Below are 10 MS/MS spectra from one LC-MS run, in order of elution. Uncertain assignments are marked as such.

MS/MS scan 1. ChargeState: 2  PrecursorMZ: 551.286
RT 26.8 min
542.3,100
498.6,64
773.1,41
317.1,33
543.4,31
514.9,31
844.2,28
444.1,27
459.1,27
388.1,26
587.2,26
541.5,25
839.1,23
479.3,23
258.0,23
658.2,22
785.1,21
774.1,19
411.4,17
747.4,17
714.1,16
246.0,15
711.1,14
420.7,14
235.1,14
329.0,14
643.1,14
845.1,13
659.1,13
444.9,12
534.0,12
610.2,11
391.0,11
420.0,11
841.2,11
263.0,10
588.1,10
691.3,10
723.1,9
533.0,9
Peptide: SGLADAQAAAAR (99%)
Formula: C44H76N16O17 | Theoretical neutral mass: 1100.5574 Da
Fragment assignments: 542.3 -> precursor-H2O++ | 773.1 -> y8 | 317.1 -> y3 | 514.9 -> b6 | 844.2 -> y9 | 444.1 -> b5 | 459.1 -> y5 | 388.1 -> y4 | 587.2 -> y6 | 479.3 -> y10++ | 258.0 -> b3 | 658.2 -> y7 | 785.1 -> b9 | 774.1 -> y8 M+1 | 714.1 -> b8 | 246.0 -> y2 | 329.0 -> b4 | 643.1 -> b7 | 845.1 -> y9 M+1 | 588.1 -> y6 M+1

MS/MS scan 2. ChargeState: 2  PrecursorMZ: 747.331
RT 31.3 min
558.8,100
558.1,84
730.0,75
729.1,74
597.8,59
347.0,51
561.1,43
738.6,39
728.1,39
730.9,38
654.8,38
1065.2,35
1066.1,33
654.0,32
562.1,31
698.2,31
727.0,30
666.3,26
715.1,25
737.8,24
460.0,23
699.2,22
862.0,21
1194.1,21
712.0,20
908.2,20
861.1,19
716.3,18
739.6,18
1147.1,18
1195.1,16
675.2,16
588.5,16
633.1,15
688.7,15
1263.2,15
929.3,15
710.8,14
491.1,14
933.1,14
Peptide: DAIEGM(ox)N(deam)GQTLDGR (95%)
Formula: C58H96N18O26S | Theoretical neutral mass: 1492.6464 Da
Fragment assignments: 730.0 -> b7-H2O | 597.8 -> y11++ | 347.0 -> y3 | 561.1 -> y5 | 730.9 -> b7-H2O M+1 | 1065.2 -> y10 | 654.0 -> y12++ | 460.0 -> y4 | 1194.1 -> y11 | 861.1 -> y8 | 1147.1 -> b11 | 1195.1 -> y11 M+1 | 588.5 -> y11-H2O++ | 633.1 -> b6 | 933.1 -> b9

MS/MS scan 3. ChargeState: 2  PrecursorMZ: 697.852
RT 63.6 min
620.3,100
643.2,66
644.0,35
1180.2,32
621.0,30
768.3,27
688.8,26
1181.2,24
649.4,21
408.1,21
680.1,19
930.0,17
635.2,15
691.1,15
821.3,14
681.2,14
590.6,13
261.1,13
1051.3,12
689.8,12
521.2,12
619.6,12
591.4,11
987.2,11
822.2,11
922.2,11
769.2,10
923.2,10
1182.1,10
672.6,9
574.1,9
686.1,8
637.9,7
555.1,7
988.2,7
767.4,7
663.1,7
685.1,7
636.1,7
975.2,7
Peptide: TIEQ(deam)TWNLFNK (55%) / TIEQTWN(deam)LFNK (40%)
Too few site-determining ions to place the modification firmly.
Fragment assignments (top candidate): 1180.2 -> y9 | 688.8 -> precursor-H2O++ | 1181.2 -> y9 M+1 | 408.1 -> y3 | 635.2 -> y5 | 821.3 -> y6 | 590.6 -> y9++ | 261.1 -> y2 | 1051.3 -> y8 | 521.2 -> y4 | 987.2 -> b8 | 922.2 -> y7 | 574.1 -> b5 | 988.2 -> b8 M+1 | 636.1 -> y5 M+1

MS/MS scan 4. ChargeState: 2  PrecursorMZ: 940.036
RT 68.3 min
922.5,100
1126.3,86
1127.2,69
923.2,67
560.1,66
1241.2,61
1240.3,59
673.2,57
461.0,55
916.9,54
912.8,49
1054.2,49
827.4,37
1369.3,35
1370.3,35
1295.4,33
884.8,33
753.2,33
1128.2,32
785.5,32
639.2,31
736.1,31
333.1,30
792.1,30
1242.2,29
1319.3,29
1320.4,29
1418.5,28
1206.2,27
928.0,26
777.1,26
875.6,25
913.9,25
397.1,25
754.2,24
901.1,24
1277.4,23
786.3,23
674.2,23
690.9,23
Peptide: IIVAIENPQDIIVQSAR (99%)
Formula: C83H143N23O26 | Theoretical neutral mass: 1878.0575 Da
Fragment assignments: 1126.3 -> y10 | 1127.2 -> y10 M+1 | 560.1 -> y5 | 1240.3 -> y11 | 673.2 -> y6 | 461.0 -> y4 | 1369.3 -> y12 | 1370.3 -> y12 M+1 | 753.2 -> b7 | 639.2 -> b6 | 333.1 -> y3 | 1319.3 -> b12 | 1320.4 -> b12 M+1 | 1418.5 -> b13 | 777.1 -> y14++ | 397.1 -> b4 | 901.1 -> y8 | 786.3 -> y7 | 674.2 -> y6 M+1

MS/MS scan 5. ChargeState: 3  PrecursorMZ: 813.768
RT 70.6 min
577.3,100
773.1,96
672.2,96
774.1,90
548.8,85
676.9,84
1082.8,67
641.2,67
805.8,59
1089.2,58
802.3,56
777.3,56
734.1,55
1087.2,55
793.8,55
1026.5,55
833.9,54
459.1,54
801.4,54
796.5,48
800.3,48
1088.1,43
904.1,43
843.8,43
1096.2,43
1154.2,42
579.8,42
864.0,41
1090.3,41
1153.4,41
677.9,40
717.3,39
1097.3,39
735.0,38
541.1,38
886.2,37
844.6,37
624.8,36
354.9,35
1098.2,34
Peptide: LQVGN(deam)GFVDGVAQGPLINEAAIQK (75%) / LQ(deam)VGNGFVDGVAQGPLINEAAIQK (5%)
Too few site-determining ions to place the modification firmly.
Fragment assignments (top candidate): 773.1 -> y7 | 672.2 -> b14++ | 676.9 -> y13++ | 1082.8 -> b22++ | 641.2 -> y12++ | 777.3 -> b16++ | 1087.2 -> b11 | 1026.5 -> b21++ | 833.9 -> b17++ | 459.1 -> y4 | 1088.1 -> b11 M+1 | 1096.2 -> y10 | 579.8 -> b12++ | 1153.4 -> y11 | 886.2 -> y8

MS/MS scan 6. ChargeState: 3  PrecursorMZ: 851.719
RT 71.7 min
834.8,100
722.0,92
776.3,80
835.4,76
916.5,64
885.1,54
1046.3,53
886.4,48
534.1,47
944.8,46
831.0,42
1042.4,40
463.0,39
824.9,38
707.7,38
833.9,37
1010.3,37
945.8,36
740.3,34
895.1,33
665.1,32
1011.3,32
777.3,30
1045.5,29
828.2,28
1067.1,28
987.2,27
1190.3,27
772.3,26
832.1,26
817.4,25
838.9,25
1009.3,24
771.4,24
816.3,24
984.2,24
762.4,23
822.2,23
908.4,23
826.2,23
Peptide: FATFIASSN(deam)GNDETIVYGMAQC(cam)R (60%) / FATFIASSNGN(deam)DETIVYGMAQC(cam)R (15%)
Too few site-determining ions to place the modification firmly.
Fragment assignments (top candidate): 834.8 -> b16++ | 722.0 -> y12++ | 776.3 -> b15-H2O++ | 916.5 -> b17++ | 885.1 -> y7 | 1046.3 -> b20++ | 534.1 -> y4 | 944.8 -> b18++ | 463.0 -> y3 | 1010.3 -> b19++ | 665.1 -> y5 | 987.2 -> y18++ | 1190.3 -> b22++ | 984.2 -> y8 | 908.4 -> y16++ | 826.2 -> b16-H2O++ or b16-NH3++

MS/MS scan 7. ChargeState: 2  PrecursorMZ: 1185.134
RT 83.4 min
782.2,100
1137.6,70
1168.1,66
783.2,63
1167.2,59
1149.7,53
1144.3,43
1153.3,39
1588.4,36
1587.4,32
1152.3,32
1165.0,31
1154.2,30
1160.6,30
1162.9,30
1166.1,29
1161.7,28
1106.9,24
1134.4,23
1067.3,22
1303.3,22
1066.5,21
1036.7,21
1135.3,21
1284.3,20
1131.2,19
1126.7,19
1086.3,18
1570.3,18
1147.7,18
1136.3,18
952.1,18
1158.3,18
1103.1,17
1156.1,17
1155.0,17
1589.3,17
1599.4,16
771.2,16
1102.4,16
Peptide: PGLQFIDNSLFAGNLPPELAQK (70%)
Fragment assignments: 782.2 -> y7 | 1137.6 -> y11 | 783.2 -> y7 M+1 | 1588.4 -> b15 M+1 | 1587.4 -> b15 | 1067.3 -> b10-H2O | 1303.3 -> b12 | 1066.5 -> y10 | 1284.3 -> y12 | 771.2 -> b7

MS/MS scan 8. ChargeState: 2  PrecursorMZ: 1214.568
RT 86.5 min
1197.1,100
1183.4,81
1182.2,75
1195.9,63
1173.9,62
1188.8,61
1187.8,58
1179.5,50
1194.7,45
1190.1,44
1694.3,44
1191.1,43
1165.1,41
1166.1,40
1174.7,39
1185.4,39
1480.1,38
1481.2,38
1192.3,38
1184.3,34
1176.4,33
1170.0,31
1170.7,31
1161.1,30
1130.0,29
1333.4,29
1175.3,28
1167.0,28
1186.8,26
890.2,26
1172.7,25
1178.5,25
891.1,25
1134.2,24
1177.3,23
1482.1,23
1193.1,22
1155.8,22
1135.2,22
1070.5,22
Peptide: NM(ox)GTASGVNVFAQMIEEADGLEK via the M+1 peak (40%)
Fragment assignments: 1333.4 -> y12 | 890.2 -> y8

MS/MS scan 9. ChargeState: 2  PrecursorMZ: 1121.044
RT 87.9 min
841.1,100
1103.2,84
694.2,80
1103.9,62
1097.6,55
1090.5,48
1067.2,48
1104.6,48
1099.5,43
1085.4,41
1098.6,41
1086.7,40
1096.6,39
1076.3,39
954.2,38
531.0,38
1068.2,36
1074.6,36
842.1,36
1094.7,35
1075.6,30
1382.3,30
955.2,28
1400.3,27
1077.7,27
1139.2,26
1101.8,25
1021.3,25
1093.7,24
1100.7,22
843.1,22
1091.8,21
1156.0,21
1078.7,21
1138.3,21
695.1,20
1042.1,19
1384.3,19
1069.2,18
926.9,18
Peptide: SITGEWNEWALLFYNQNR (60%)
Fragment assignments: 841.1 -> y6 | 1103.2 -> b9 | 694.2 -> y5 | 1067.2 -> y8 | 954.2 -> y7 | 531.0 -> y4 | 1068.2 -> y8 M+1 | 842.1 -> y6 M+1 | 1382.3 -> b12-H2O | 955.2 -> y7 M+1 | 1400.3 -> b12 | 1077.7 -> y17++ | 1138.3 -> y9 | 695.1 -> y5 M+1

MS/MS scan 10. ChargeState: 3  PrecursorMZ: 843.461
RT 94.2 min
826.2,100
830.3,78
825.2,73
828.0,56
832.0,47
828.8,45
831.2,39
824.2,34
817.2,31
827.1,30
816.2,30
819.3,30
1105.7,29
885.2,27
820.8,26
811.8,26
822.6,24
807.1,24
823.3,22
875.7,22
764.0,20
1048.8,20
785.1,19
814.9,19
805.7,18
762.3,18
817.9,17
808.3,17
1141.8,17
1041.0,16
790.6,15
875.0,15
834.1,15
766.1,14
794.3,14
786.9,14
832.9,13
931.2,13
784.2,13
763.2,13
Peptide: not identified

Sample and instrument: Proteolysis: trypsin. Peptide fragmentation: CID. Fragments were measured at unit resolution, so match them within 0.5 m/z.